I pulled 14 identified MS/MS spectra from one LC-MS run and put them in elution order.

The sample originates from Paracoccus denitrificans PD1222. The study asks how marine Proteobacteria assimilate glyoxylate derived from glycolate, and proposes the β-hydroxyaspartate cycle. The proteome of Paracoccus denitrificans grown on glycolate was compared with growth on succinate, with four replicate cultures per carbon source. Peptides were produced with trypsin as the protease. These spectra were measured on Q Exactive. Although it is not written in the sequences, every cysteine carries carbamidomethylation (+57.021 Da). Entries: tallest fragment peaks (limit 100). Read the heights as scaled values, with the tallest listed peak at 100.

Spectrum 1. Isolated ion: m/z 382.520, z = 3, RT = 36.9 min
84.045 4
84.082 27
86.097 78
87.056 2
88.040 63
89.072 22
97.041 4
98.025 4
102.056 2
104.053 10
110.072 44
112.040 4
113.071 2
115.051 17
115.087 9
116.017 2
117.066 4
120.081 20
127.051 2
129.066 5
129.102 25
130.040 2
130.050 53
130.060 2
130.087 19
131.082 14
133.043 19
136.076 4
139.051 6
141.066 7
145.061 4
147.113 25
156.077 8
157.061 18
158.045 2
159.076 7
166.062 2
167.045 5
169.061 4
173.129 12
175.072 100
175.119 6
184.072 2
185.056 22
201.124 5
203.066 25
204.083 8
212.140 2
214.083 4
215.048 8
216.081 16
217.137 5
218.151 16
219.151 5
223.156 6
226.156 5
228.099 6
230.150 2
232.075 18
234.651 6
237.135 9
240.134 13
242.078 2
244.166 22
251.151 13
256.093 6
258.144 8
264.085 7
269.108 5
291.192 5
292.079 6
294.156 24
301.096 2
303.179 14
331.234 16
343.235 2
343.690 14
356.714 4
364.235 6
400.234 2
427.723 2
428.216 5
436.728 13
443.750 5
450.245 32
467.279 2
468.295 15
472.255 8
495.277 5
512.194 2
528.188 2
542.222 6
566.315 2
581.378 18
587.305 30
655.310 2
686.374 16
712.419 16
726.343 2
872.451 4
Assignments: 84.082 Imm-K-NH3; 86.097 Imm-L/I; 88.040 a1; 104.053 Imm-M; 110.072 Imm-H; 129.102 y1-H2O; 130.087 y1-NH3; 131.082 SA-CO internal; 133.043 Imm-C(cam); 141.066 SA-H2O internal; 147.113 y1; 159.076 SA internal; 175.072 a2; 185.056 b2-H2O; 201.124 y2-NH3; 203.066 b2; 204.083 AC-CO internal; 218.151 y2; 219.151 y2 13C; 223.156 LH-CO internal; 232.075 AC internal; 234.651 y4++; 251.151 LH internal; 256.093 b3-H2O; 264.085 CM-CO internal; 291.192 y5++; 292.079 CM internal; 331.234 y3; 356.714 y6++; 364.235 LHL internal; 428.216 y7-NH3++; 436.728 y7++; 468.295 y4; 495.277 MLHL internal; 542.222 CMLH internal; 581.378 y5; 712.419 y6; 872.451 y7
Plausible peptides:
1. DSACMLHLAK [0.99]
Chemical formula: C47H80N14O15S2
Calculated mass: 1144.5369 Da
Order taken from the database: D1-S2
Likely interfering peptide: DSGSIVHFGAR [z=3] - 175.119 y1; 303.179 y3; 450.245 y4; 587.305 y5; 686.374 y6

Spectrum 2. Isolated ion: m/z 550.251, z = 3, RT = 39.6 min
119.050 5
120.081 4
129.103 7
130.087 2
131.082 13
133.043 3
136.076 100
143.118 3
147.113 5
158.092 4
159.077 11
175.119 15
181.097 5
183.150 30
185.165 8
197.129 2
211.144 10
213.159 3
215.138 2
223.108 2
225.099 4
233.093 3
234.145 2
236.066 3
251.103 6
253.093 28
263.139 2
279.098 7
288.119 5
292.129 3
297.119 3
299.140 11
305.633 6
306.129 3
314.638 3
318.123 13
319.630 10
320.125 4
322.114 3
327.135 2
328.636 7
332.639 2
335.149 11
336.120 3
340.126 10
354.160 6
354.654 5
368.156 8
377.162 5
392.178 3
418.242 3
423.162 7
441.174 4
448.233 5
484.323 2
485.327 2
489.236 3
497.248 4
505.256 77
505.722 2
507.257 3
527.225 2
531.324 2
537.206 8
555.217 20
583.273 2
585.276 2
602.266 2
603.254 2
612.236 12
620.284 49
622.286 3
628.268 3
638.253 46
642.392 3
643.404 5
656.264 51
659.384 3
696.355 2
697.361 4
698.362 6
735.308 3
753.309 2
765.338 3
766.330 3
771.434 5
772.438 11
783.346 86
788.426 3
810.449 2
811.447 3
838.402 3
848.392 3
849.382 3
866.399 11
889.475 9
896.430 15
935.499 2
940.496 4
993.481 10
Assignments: 133.043 Imm-C(cam); 136.076 Imm-Y; 158.092 y1-NH3; 175.119 y1; 183.150 PI-CO internal; 211.144 PI internal; 225.099 a2; 251.103 YD-CO internal; 253.093 b2; 279.098 YD internal; 318.123 y2-NH3; 319.630 b6-H2O++; 320.125 b6-NH3++; 322.114 b3-H2O; 328.636 b6++; 335.149 y2; 336.120 YDG internal; 340.126 b3; 368.156 b7-H2O++; 377.162 b7++; 392.178 y6++; 423.162 b4-H2O; 441.174 b4; 448.233 y3; 489.236 PIYD internal; 497.248 y8++; 505.256 y4; 527.225 a5; 537.206 b5-H2O; 555.217 b5; 602.266 y5-H2O; 603.254 y5-NH3; 620.284 y5; 628.268 a6; 638.253 b6-H2O; 656.264 b6; 735.308 b7-H2O; 765.338 y6-H2O; 783.346 y6; 838.402 a8; 848.392 b8-H2O; 849.382 b8-NH3; 866.399 b8; 896.430 y7; 993.481 y8
Plausible peptides:
1. DHSTNTPIYDGICR [0.99]
Chemical formula: C68H105N21O25S
Calculated mass: 1647.7311 Da
Order taken from the database: D1-H2

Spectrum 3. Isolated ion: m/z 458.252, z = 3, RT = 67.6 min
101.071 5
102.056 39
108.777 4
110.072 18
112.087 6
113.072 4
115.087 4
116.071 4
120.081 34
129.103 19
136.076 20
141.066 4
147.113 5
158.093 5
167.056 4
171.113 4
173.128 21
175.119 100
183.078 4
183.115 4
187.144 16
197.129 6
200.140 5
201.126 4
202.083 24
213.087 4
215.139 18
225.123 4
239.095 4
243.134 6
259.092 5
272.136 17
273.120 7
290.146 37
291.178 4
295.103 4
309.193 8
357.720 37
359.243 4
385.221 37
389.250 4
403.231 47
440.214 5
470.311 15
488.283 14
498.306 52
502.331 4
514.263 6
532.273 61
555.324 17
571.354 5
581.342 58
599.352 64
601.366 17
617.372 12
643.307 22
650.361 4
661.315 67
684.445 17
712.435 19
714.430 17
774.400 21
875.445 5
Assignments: 102.056 Imm-E; 112.087 Imm-R-NH3; 158.093 y1-NH3; 175.119 y1; 187.144 LT-CO internal; 197.129 LT-H2O internal; 215.139 LT internal; 225.123 LE-H2O internal; 243.134 LE internal; 259.092 EE internal; 272.136 b2; 273.120 y2-NH3; 290.146 y2; 291.178 b5-H2O++; 385.221 b3; 403.231 y3; 470.311 a4; 498.306 b4; 514.263 y4-H2O; 532.273 y4; 571.354 a5; 581.342 b5-H2O; 599.352 b5; 643.307 y5-H2O; 661.315 y5; 684.445 a6; 712.435 b6; 774.400 y6; 875.445 y7
Plausible peptides:
1. RDLLTLEELDR [0.99]
Chemical formula: C58H101N17O21
Calculated mass: 1371.7358 Da
Order taken from the database: R1-D2

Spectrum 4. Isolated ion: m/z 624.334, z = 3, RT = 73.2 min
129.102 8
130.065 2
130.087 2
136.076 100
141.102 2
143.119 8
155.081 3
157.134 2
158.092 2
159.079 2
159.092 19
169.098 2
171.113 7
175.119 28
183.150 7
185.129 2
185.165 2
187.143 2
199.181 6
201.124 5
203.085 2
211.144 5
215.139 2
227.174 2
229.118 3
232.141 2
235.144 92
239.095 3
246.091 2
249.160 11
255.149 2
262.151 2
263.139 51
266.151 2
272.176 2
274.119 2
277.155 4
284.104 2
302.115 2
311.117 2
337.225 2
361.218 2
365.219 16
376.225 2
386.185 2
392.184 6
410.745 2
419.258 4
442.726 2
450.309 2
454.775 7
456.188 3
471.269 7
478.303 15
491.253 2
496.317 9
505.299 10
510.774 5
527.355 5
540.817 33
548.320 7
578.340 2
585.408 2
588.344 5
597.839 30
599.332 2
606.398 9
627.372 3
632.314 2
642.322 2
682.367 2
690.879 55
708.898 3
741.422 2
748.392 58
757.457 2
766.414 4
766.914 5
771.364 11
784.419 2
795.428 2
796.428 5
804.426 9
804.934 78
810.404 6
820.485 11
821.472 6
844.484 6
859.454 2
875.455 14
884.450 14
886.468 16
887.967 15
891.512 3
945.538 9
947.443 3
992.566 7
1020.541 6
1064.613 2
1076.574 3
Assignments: 136.076 Imm-Y; 141.102 AP-CO internal; 158.092 y1-NH3; 159.092 Imm-W; 169.098 AP internal; 175.119 y1; 183.150 PL-CO internal; 201.124 LD-CO internal; 211.144 PL internal; 229.118 LD internal; 235.144 a2; 249.160 YL-CO internal; 263.139 b2; 274.119 DW-CO internal; 277.155 YL internal; 302.115 DW internal; 376.225 b3; 392.184 YLD internal; 410.745 y7-NH3++; 419.258 y7++; 454.775 y8++; 471.269 y4; 491.253 b4; 505.299 y9++; 540.817 y10++; 597.839 y11++; 627.372 y5; 682.367 y12-NH3++; 690.879 y12++; 748.392 y13++; 796.428 y14-NH3++; 804.426 b14-H2O++; 804.934 y14++; 820.485 y7-NH3; 886.468 y15++; 891.512 y8-NH3; 992.566 y9-NH3
Plausible peptides:
1. VYLDWNATAPLRPQAR [0.99]
Chemical formula: C85H131N25O23
Calculated mass: 1869.9850 Da
Order taken from the database: P10-L11, P13-A15
Likely interfering peptide: QRDEIELIASENIVSR [z=3] - 262.151 y2; 361.218 y3; 588.344 y5; 642.322 b5; 771.364 b6; 875.455 y8; 884.450 b7

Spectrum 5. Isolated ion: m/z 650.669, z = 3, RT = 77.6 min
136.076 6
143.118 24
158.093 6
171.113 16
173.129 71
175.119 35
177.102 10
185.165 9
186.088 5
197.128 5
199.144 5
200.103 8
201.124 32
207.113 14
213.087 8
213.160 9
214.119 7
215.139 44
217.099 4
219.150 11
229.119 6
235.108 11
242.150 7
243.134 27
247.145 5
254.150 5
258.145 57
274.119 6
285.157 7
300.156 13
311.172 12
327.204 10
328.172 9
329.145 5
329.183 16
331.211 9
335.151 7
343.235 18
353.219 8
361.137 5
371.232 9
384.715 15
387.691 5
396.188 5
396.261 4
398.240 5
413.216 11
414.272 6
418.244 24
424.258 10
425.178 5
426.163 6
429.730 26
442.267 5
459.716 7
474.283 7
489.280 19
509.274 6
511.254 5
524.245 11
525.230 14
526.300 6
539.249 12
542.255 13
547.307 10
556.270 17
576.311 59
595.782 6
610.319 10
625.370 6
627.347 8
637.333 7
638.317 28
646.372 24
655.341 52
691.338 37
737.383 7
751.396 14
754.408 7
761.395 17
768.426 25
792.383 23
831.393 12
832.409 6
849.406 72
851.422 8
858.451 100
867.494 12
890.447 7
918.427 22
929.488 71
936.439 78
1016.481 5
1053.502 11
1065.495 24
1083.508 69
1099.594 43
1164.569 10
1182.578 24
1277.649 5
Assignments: 158.093 y1-NH3; 175.119 y1; 185.165 VL-CO internal; 186.088 AN internal; 200.103 GAA internal; 207.113 FS-CO internal; 213.160 VL internal; 214.119 NV internal; 215.139 a2; 217.099 FS-H2O internal; 219.150 VF-CO internal; 235.108 FS internal; 243.134 b2; 247.145 VF internal; 285.157 ANV internal; 300.156 b3; 327.204 NVL internal; 329.145 EGAA internal; 331.211 y3; 361.137 SGTD internal; 387.691 y8-H2O++; 398.240 ANVL internal; 418.244 y4; 459.716 y10-H2O++; 489.280 y5; 539.249 b6-NH3; 542.255 y11++; 556.270 b6; 576.311 y6; 627.347 a7; 637.333 b7-H2O; 638.317 b7-NH3; 655.341 b7; 691.338 y7; 751.396 b8-NH3; 768.426 b8; 792.383 y8; 831.393 y9-H2O; 849.406 y9; 867.494 b9; 918.427 y10-H2O; 936.439 y10; 1065.495 y11-H2O; 1083.508 y11; 1164.569 y12-H2O; 1182.578 y12; 1277.649 y13-H2O
Plausible peptides:
1. IEGAANVLVFSGTDSASGVR [0.99]
Chemical formula: C83H136N24O30
Calculated mass: 1948.9854 Da
Order taken from the database: I1-E2, A4-N6, G18-V19
Likely interfering peptide: SIGIAPDVLVCR [z=2] - 201.124 b2; 258.145 b3; 335.151 y2; 371.232 b4; 442.267 b5; 547.307 y4; 646.372 y5; 761.395 y6; 858.451 y7; 929.488 y8; 1099.594 y10

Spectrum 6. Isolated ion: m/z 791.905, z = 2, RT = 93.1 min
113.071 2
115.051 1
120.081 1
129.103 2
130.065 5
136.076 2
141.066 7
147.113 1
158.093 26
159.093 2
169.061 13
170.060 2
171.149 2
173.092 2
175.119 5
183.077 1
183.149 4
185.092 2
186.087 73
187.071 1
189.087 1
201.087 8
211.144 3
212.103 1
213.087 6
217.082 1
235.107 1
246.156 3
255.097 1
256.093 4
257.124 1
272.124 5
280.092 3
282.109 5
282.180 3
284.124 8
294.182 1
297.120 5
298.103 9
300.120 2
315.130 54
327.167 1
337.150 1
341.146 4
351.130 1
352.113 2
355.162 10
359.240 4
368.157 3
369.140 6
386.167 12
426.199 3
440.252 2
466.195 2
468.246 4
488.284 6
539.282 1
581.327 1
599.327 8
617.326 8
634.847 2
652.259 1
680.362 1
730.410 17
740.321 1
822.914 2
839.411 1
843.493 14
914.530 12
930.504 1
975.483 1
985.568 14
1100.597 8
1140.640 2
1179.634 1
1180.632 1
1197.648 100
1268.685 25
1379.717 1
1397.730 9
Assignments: 158.093 a2; 169.061 b2-NH3; 173.092 AE-CO internal; 175.119 y1; 183.077 AE-H2O internal; 185.092 PD-CO internal; 186.087 b2; 187.071 DA internal; 201.087 AE internal; 213.087 PD internal; 246.156 y2; 272.124 AEA internal; 284.124 APD internal; 297.120 b3-H2O; 298.103 b3-NH3; 315.130 b3; 355.162 APDA internal; 359.240 y3; 368.157 b4-H2O; 369.140 b4-NH3; 386.167 b4; 466.195 b5-NH3; 468.246 PDAAI internal; 488.284 y4; 581.327 PDAAII internal; 599.327 y11++; 617.326 y5; 634.847 y12++; 652.259 b7-NH3; 730.410 y6; 740.321 b8; 843.493 y7; 914.530 y8; 985.568 y9; 1100.597 y10; 1179.634 y11-H2O; 1180.632 y11-NH3; 1197.648 y11; 1268.685 y12; 1379.717 y13-H2O; 1397.730 y13
Plausible peptides:
1. NAEAPDAAIIEELAR [0.99]
Chemical formula: C67H111N19O25
Calculated mass: 1581.7999 Da
Order taken from the database: N1-A2

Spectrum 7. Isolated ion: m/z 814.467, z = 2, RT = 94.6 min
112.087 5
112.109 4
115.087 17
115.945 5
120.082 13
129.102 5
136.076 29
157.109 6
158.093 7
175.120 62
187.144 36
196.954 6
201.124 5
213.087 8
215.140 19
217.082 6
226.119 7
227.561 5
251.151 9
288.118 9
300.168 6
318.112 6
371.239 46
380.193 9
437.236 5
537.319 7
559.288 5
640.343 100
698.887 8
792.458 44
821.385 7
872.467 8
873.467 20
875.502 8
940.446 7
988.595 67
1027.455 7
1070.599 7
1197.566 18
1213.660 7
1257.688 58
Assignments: 112.087 Imm-R-NH3; 120.082 Imm-F; 157.109 y1-H2O; 158.093 y1-NH3; 175.120 y1; 187.144 a2; 215.140 b2; 300.168 y3-NH3; 371.239 b3; 640.343 b6; 698.887 y13-NH3++; 875.502 y8; 988.595 y9; 1070.599 b10; 1257.688 y12
Plausible peptides:
1. TIRPGDLFVALQAAR [0.90]
Chemical formula: C73H122N22O20
Calculated mass: 1626.9206 Da
Order taken from the database: T1-I2, P4-D6, F8-A10, L11-A14

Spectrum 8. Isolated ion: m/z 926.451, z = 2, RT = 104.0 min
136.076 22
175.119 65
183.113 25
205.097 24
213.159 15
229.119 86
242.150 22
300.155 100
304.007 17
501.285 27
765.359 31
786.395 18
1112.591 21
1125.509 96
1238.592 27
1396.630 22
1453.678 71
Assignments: 175.119 y1; 205.097 GF internal; 229.119 b2; 300.155 b3; 765.359 y7; 1125.509 y10; 1238.592 y11; 1396.630 y13; 1453.678 y14
Plausible peptides:
1. LDAVGGTLSCLAAGFEDR [0.90]
Chemical formula: C78H126N22O28S
Calculated mass: 1850.8833 Da
Order taken from the database: L1-D2, G6-T7, S9-L11, A12-D17

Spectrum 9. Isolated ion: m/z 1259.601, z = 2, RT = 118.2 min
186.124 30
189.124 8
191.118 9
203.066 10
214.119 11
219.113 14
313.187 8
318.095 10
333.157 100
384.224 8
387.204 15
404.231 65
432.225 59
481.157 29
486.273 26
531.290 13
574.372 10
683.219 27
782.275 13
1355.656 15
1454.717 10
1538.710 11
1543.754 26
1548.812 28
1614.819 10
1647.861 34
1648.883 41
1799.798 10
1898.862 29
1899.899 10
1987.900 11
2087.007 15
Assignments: 186.124 NV-CO internal; 189.124 y2; 191.118 a2; 203.066 SD internal; 214.119 NV internal; 219.113 b2; 313.187 NVV internal; 318.095 DSD internal; 333.157 b3; 384.224 ANVV internal; 404.231 a4; 432.225 b4; 481.157 SDYD internal; 531.290 b5; 574.372 PLHLL internal; 1543.754 y14; 1548.812 b14; 1614.819 y15; 1647.861 b15; 1987.900 y18; 2087.007 y19
Plausible peptides:
1. FANVVEDEAPLHLLVSDYDSDVA [0.90]
Chemical formula: C112H168N26O40
Calculated mass: 2517.1911 Da
Order taken from the database: F1-A2, E6-E8, P10-L14, S16-D21, V22-A23

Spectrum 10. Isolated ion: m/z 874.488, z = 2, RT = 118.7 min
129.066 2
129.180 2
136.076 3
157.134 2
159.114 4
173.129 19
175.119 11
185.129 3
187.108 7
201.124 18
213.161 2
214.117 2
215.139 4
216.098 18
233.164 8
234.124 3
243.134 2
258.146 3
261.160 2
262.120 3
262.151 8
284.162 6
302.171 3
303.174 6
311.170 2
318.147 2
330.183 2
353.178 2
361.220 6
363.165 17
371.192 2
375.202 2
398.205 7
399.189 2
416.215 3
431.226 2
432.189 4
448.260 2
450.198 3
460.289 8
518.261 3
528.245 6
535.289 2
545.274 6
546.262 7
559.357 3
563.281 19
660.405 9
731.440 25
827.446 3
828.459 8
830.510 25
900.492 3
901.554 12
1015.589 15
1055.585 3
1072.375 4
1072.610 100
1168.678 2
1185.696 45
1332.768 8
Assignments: 159.114 VS-CO internal; 173.129 a2; 175.119 y1; 187.108 VS internal; 201.124 b2; 215.139 IT internal; 216.098 TN internal; 233.164 FI-CO internal; 234.124 NF-CO internal; 261.160 FI internal; 262.120 NF internal; 262.151 y2; 284.162 b3-H2O; 302.171 b3; 361.220 y3; 363.165 TNF internal; 375.202 NFI internal; 398.205 b4-H2O; 399.189 b4-NH3; 416.215 b4; 460.289 y4; 535.289 a5; 545.274 b5-H2O; 546.262 b5-NH3; 559.357 y5; 563.281 b5; 660.405 y6; 731.440 y7; 830.510 y8; 901.554 y9; 1015.589 y10; 1055.585 y11-NH3; 1072.610 y11; 1168.678 y12-NH3; 1185.696 y12; 1332.768 y13
Plausible peptides:
1. SITNFIGNAVATVVVSR [0.99]
Chemical formula: C77H130N22O24
Calculated mass: 1746.9628 Da
Order taken from the database: S1-I2

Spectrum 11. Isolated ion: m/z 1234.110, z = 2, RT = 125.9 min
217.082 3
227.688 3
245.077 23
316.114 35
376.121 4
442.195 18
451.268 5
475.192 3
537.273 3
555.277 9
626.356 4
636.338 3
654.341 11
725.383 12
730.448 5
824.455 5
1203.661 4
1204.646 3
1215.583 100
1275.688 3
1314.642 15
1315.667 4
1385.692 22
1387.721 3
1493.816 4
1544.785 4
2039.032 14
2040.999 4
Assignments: 217.082 a2; 245.077 b2; 316.114 b3; 442.195 PAGTD internal; 451.268 y3; 555.277 PAGTDL internal; 1215.583 y11; 1314.642 y12; 1385.692 y13; 2039.032 y20
Plausible peptides:
1. DEALPAGTDLVAVPGGFSFGDYLR [0.90]
Chemical formula: C112H167N27O36
Calculated mass: 2466.2067 Da
Order taken from the database: D1-E2, P5-V11, P14-D21, Y22-R24

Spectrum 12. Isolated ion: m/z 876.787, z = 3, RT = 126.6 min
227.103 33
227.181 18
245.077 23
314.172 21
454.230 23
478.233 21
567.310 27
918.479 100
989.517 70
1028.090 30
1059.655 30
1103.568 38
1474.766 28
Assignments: 227.103 PE internal; 314.172 b3; 454.230 b5-H2O; 478.233 y4; 567.310 b6-H2O; 918.479 y8; 989.517 y9; 1103.568 y10; 1474.766 y14
Plausible peptides:
1. VVDASIMPEIVSGNLNAPVIMMAEK [0.90]
Chemical formula: C114H194N28O36S3
Calculated mass: 2627.3373 Da
Order taken from the database: V1-D3, A4-V11, S12-L15, P18-M21, M22-K25

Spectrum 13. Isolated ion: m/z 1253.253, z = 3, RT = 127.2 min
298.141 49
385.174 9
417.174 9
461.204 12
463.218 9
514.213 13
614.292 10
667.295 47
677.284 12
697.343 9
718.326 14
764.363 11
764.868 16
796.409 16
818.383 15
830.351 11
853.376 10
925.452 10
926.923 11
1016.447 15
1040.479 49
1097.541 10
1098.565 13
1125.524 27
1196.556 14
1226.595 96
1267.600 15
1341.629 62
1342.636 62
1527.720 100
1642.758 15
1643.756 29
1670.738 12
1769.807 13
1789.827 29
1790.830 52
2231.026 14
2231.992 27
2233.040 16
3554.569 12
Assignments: 298.141 PAE internal; 385.174 b4; 461.204 PAEY internal; 463.218 TVFD internal; 514.213 b5; 667.295 y6; 677.284 b6; 697.343 PLYWH internal; 764.363 y13++; 764.868 y13++ 13C; 853.376 y7; 1016.447 y8; 1125.524 b10; 1196.556 b11; 1226.595 y10; 1267.600 b12; 1527.720 y13; 1642.758 y14; 1789.827 y15; 1790.830 y15 13C; 2231.026 b21
Plausible peptides:
1. DTPAEYPTHIAAGDETVTVFDPGFPLYWHVEDPA [0.90]
Chemical formula: C174H241N39O55
Calculated mass: 3756.7260 Da
Order taken from the database: D1-A4, P7-I10, G13-V19, P22-F24, P25-L26, H29-A34

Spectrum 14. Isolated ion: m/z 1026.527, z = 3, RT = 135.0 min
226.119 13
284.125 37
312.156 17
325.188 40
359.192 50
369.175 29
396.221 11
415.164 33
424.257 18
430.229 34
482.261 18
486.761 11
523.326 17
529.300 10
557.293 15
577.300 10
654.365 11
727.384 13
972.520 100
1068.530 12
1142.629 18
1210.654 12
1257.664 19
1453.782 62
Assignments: 226.119 PQ internal; 284.125 PEG internal; 312.156 PVD internal; 325.188 PLN internal; 359.192 y3; 369.175 b4-H2O; 415.164 MPEG internal; 424.257 PLNV internal; 430.229 y4; 482.261 PVDGL internal; 486.761 y9++; 523.326 PLNVV internal; 529.300 a6; 557.293 b6; 577.300 y5; 654.365 PLNVVM internal; 727.384 y14++; 972.520 y9; 1142.629 y11; 1210.654 b12; 1257.664 y12; 1453.782 y14
Plausible peptides:
1. GEVTGLPLNVVMPEGMPVDGLPQVAFAPDK [0.90]
Chemical formula: C138H221N33O42S2
Calculated mass: 3076.5613 Da
Order taken from the database: G1-L6, P7-M12, P13-M16, P17-V18, G20-L21, P22-A25, P28-K30